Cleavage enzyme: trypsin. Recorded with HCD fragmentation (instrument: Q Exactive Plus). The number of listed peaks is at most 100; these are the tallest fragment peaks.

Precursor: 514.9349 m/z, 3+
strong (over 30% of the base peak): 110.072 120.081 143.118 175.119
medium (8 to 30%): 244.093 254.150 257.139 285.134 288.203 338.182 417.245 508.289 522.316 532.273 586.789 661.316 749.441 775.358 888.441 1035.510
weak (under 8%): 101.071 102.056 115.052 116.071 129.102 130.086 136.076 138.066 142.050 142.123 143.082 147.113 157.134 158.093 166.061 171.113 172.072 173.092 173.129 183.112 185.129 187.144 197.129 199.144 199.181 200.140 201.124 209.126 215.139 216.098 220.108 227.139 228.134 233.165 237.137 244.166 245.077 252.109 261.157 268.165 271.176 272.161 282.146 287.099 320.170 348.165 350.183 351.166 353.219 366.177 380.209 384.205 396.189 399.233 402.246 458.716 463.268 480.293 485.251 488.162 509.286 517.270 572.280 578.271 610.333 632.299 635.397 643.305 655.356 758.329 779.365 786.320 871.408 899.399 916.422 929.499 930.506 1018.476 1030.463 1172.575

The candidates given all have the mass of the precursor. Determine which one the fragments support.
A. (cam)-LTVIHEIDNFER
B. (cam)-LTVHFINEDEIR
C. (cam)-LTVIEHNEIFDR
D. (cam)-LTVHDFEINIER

B fits best.

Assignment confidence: 0.90
Fragment matches: 175.119 (y1 +R), 288.203 (y2 +I), 417.245 (y3 +E), 209.126 (y3 2+), 532.273 (y4 +D), 661.316 (y5 +E), 775.358 (y6 +N), 888.441 (y7 +I), 1035.510 (y8 +F), 1172.575 (y9 +H), 586.789 (y9 2+), 171.113 (b1 +(cam)-L), 272.161 (b2 +T), 508.289 (b4 +VH), 655.356 (b5 +F), 158.093 (y1-NH3), 271.176 (y2-NH3), 399.233 (y3-H2O), 643.305 (y5-H2O), 758.329 (y6-NH3), 871.408 (y7-NH3), 1018.476 (y8-NH3), 578.271 (y9-NH3 2+), 254.150 (b2-H2O), 353.219 (b3-H2O), 143.118 (a1), 244.166 (a2), 480.293 (a4), 173.129 (int TV-CO), 183.112 (int TV-H2O), 200.140 (int IN-CO), 201.124 (int TV), 216.098 (int NE-CO), 228.134 (int IN), 237.137 (int VH), 244.093 (int NE), 245.077 (int ED), 257.139 (int HF-CO), 285.134 (int HF), 320.170 (int TVH-H2O), 338.182 (int TVH), 384.205 (int VHF), 485.251 (int TVHF), 488.162 (int NEDE), 102.056 (imm(E)), 110.072 (imm(H)), 120.081 (imm(F))